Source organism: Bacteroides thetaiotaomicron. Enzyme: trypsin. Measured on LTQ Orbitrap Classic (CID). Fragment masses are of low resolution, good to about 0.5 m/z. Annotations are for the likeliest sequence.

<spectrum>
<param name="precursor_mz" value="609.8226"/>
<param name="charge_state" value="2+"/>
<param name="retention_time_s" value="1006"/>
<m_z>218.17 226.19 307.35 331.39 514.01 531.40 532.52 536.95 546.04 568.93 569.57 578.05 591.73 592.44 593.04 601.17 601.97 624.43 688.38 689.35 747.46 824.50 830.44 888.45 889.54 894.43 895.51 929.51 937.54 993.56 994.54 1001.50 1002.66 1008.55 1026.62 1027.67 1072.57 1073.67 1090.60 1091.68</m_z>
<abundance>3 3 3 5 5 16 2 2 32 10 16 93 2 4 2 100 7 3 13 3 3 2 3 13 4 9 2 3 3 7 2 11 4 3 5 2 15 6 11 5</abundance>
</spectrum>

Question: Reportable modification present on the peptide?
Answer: Modified: yes (oxidation on M4).

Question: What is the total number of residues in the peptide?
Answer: Peptide length = 11 residues.

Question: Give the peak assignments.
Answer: y2 = 218.17, b2 = 226.19, b3-18 = 307.35, y3 = 331.39, y5 = 531.40, y5+i = 532.52, y10(2+) = 546.04, p-18(2+) = 601.17, b6 = 688.38, b6+i = 689.35, y7 = 747.46, b8 = 888.45, b8+i = 889.54, y8 = 894.43, y8+i = 895.51, y9 = 993.56, y9+i = 994.54, b9 = 1001.50, b9+i = 1002.66, b10 = 1072.57, b10+i = 1073.67, y10 = 1090.60, y10+i = 1091.68

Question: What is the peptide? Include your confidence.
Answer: KPVM[Oxidation]TDAEIAK [near certain, 99%]

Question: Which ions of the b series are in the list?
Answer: b2, b6, b8, b9 and b10.

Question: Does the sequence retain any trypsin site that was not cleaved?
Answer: Missed cleavages: none.

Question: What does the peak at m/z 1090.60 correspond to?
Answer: The peak at m/z 1090.60 is assigned to y10, which represents the last 10 residues (PVMTDAEIAK), charge 1+.

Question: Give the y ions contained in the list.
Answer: y2, y3, y5, y7, y8, y9 and y10.